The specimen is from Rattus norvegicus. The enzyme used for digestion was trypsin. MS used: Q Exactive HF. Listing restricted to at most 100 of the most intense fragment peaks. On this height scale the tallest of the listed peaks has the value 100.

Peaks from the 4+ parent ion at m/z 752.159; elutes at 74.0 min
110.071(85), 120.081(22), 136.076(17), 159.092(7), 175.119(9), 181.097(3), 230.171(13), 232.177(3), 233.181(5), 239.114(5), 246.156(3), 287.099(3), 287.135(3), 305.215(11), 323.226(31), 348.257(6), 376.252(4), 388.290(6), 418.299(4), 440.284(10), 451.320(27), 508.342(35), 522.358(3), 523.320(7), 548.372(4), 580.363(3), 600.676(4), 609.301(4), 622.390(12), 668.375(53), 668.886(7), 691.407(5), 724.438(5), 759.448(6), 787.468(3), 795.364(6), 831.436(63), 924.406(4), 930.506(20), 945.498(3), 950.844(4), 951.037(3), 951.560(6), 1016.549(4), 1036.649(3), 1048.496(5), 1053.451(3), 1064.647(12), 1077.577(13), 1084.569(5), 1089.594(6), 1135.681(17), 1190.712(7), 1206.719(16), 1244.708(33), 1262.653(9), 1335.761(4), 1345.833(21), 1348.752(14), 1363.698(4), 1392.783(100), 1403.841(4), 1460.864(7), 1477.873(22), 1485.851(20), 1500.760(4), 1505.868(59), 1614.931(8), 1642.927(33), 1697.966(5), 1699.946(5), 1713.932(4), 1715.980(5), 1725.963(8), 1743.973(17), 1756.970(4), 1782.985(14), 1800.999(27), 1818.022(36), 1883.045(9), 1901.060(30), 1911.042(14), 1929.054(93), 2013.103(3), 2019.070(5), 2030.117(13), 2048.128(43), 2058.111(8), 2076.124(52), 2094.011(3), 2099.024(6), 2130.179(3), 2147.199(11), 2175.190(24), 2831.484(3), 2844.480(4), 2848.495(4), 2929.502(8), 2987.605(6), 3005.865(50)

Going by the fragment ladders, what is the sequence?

For precursor m/z 752.159 and charge 4+: neutral mass 3004.607 Da.

The y series goes from the C-terminus, and its starting value is water plus a proton (19.018):
y1 451.320: +432.302 = K(+304.21)
y2 508.342: +57.022 = G
y3 668.375: +160.033 = C(+57.02)
y4 831.436: +163.061 = Y
y5 930.506: +99.070 = V
y6 1077.577: +147.071 = F
y8 1262.653: +185.076 = possibly A + N, or G + Q
y9 1363.698: +101.045 = T
y10 1500.760: +137.062 = H
Whole peptide (MH+) minus the last y ion: 1504.85 = an open gap

b series from the N-terminal end, starting value H+ (1.007):
b? 691.407: +690.400 = an open gap
b? 951.560: +260.153 = possibly F + L/I
b? 1064.647: +113.087 = L/I
b? 1135.681: +71.034 = A
b? 1206.719: +71.038 = A
b? 1335.761: +129.042 = E
b? 1392.783: +57.022 = G
b? 1505.868: +113.085 = L/I
b? 1642.927: +137.059 = H
b? 1743.973: +101.046 = T
b? 1800.999: +57.026 = G
b? 1929.054: +128.055 = Q
b? 2076.124: +147.070 = F
b? 2175.190: +99.066 = V

Reading, N- to C-terminus: [690.400][260.153]LAAEGLHTGQFVYC[+57.0215]GK[+304.2071] (unresolved stretches are given as masses). Leu and Ile weigh the same, so both are written L.

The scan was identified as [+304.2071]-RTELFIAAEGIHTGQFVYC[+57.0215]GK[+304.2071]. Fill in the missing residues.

690.400 = [+304.2071]-RTE (calculated 690.399)
260.153 = LF (calculated 260.152)
Peptide mass: 3004.609 Da (calculated).

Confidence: 99%
Fragment assignments: 110.071 (imm H), 120.081 (imm F), 136.076 (imm Y), 239.114 (internal HT), 287.135 (internal TGQ), 305.215 (intact tag), 451.320 (y1), 508.342 (y2), 668.375 (y3), 691.407 (b3), 787.468 (b4-NH3), 831.436 (y4), 930.506 (y5), 951.560 (b5), 1036.649 (a6), 1064.647 (b6), 1077.577 (y6), 1135.681 (b7), 1206.719 (b8), 1262.653 (y8), 1335.761 (b9), 1363.698 (y9), 1392.783 (b10), 1477.873 (a11), 1500.760 (y10), 1505.868 (b11), 1614.931 (a12), 1642.927 (b12), 1715.980 (a13), 1725.963 (b13-H2O), 1743.973 (b13), 1782.985 (b14-H2O), 1800.999 (b14), 1901.060 (a15), 1911.042 (b15-H2O), 1929.054 (b15), 2048.128 (a16), 2058.111 (b16-H2O), 2076.124 (b16), 2147.199 (a17), 2175.190 (b17)